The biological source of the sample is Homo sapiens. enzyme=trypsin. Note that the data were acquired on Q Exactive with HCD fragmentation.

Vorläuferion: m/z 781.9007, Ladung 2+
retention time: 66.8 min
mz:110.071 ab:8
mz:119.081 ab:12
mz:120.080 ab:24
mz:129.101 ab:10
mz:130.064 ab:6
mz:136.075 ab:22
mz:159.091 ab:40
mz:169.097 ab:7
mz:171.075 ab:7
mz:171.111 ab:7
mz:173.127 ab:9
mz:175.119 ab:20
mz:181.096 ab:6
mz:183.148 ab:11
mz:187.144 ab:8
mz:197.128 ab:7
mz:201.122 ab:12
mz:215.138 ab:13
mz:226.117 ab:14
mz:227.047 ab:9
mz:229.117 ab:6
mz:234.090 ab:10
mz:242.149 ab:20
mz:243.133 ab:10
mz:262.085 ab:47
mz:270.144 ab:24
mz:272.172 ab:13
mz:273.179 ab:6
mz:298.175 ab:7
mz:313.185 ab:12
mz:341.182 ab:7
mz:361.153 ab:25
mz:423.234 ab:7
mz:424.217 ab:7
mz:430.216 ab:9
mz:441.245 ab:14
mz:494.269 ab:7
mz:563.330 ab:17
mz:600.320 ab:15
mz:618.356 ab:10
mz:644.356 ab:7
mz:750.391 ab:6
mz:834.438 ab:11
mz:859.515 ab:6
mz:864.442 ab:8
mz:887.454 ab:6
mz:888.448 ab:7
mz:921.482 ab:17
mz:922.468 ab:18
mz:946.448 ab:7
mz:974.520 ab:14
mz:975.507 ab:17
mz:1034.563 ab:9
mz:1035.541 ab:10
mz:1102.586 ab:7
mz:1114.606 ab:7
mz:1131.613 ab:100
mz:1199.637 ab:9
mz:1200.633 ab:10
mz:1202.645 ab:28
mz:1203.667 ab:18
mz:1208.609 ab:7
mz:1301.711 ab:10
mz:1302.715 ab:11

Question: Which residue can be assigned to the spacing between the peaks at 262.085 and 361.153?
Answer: A gap of 99.068 fits valine (V), residue mass 99.068.

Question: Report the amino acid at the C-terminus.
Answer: That is arginine (R).

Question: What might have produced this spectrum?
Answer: TC(+57.02)VAPLSGVDFQLR 0.99

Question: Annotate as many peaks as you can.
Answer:
120.080  imm F
175.119  y1
234.090  a2
262.085  b2
298.175  int(PLS)
361.153  b3
563.330  y4
834.438  y7
921.482  y8
1034.563  y9
1131.613  y10
1202.645  y11
1301.711  y12
1302.715  y12+i

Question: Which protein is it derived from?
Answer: Alpha-1B-glycoprotein (A1BG, P04217), residues 231 to 244.

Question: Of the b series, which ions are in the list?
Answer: b2 and b3.

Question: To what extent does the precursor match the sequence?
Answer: From the calculated m/z, 781.9034, an error of -3.5 ppm follows.

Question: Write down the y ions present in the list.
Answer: y1, y4, y7, y8, y9, y10, y11 and y12.